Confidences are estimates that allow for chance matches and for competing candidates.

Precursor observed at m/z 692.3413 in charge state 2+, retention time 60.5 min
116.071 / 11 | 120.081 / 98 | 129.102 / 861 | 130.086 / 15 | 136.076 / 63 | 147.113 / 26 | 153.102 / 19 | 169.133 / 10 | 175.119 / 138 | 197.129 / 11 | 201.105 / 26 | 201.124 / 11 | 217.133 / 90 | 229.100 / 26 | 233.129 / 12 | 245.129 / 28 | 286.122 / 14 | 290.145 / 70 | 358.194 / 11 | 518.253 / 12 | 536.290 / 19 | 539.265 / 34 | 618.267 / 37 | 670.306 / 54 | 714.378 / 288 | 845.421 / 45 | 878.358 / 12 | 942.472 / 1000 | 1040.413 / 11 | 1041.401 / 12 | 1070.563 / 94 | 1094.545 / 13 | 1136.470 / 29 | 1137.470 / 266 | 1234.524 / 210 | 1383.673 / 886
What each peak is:
175.119 → y1 +R
290.145 → y2 +D
518.253 → y4 +VE
714.378 → y6 +PV
845.421 → y7 +M
942.472 → y8 +P
1070.563 → y9 +K
539.265 → b5
670.306 → b6 +M
1094.545 → b10
286.122 → a3
1383.673 → p
Top hit: C(pyrocam)GIKPMPVVEDR [70%]; or other [30%]
Precursor neutral mass: 1382.668 Da

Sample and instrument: Sample from Drosophila melanogaster. Conditions of this sample: strain: w1118; material: sperm from seminal vesicles; time: 7 days old; medium: cornmeal medium. Protease: trypsin. Measured on Q Exactive.